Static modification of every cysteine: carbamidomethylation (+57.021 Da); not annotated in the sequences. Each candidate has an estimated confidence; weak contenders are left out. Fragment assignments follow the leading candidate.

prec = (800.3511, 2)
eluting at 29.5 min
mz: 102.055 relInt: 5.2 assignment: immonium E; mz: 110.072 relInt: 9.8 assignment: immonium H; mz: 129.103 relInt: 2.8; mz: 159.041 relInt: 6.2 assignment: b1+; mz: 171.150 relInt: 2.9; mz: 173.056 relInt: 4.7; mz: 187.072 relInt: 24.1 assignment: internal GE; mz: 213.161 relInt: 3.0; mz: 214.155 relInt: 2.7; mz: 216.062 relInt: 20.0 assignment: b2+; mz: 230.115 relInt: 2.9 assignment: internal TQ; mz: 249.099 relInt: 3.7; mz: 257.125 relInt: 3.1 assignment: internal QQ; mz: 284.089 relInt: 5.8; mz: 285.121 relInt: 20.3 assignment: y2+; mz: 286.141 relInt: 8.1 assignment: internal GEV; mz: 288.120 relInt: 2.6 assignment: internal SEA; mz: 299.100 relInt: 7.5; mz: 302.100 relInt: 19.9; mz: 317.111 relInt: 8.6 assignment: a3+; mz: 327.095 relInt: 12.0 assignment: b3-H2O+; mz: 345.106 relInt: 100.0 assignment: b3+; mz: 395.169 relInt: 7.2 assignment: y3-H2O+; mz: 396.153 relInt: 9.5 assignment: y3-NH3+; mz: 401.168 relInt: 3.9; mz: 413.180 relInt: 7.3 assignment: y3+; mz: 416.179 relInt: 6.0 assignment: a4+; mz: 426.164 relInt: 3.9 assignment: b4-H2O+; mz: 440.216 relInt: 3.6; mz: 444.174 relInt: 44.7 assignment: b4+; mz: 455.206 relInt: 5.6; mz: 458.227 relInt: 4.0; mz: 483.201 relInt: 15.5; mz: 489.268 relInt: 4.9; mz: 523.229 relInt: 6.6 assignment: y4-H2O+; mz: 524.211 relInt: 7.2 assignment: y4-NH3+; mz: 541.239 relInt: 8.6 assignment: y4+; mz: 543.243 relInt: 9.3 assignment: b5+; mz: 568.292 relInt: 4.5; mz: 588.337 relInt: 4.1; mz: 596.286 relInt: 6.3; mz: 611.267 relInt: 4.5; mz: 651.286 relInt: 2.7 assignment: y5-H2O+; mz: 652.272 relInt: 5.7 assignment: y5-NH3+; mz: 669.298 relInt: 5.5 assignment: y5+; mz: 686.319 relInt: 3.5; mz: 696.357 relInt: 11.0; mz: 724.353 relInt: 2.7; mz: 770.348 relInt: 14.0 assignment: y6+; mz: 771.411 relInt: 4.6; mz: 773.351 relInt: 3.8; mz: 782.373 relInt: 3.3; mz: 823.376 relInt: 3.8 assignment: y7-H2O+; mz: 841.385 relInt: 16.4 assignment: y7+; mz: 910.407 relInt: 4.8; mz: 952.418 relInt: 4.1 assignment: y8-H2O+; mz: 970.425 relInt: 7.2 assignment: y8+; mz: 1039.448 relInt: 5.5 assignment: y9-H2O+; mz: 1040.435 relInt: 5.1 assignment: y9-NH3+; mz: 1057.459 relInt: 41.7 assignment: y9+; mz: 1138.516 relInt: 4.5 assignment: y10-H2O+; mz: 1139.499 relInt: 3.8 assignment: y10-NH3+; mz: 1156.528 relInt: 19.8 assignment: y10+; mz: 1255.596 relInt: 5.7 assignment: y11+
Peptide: (+43.01)-DGEVVSEATQQQHE (99%)
Calculated monoisotopic mass: 1598.6809 Da | Matched intensity: 77% | Bonds covered: 12 of 13 | Species: Homo sapiens | Observed mass: 1598.688 Da | Order not shown by the fragments: H13-E14

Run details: The specimen is from Homo sapiens. Fragmentation method: HCD.